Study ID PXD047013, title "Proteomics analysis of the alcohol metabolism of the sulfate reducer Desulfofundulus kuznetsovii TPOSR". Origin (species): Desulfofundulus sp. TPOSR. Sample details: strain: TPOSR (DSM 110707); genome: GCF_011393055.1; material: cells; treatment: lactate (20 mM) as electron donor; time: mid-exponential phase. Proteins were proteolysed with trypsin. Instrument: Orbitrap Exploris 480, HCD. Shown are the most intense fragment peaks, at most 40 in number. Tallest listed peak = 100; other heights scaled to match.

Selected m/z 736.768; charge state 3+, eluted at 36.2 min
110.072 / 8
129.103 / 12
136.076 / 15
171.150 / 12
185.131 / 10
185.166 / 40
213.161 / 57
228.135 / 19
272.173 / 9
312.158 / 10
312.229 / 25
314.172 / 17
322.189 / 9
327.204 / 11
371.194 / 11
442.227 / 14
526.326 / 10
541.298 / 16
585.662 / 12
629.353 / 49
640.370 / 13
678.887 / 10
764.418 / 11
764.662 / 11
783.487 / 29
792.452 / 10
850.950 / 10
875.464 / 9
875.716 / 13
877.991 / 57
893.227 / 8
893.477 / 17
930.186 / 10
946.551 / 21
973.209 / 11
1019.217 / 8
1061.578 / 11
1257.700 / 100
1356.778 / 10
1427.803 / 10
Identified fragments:
783.487: y7
946.551: y8
1061.578: y9
1257.700: y11
629.353: y11++
1356.778: y12
678.887: y12++
1427.803: y13
792.452: y15++
213.161: b2
312.229: b3
526.326: b5
129.103: y1-H2O
185.166: a2
228.135: internal LN
312.158: internal PVD
314.172: internal VVD
327.204: internal VLN
371.194: internal VDVG
136.076: immonium Y
Best hit: LVVVDVGVAVPVDYPGVLNRK [confident]
PTMs: none
Formula: C102H170N26O28
Backbone bonds with an ion: 10 of 20
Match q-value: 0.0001
Source protein: Nicotinate-nucleotide--dimethylbenzimidazole phosphoribosyltransferase (cobT, A0A1M6EZJ1)
Residues: 108-128
Observed mass: 2207.282 Da
Order not fixed by the main ion series: L1-V2, V4-D5, G7-V8, P11-V12, P15-K21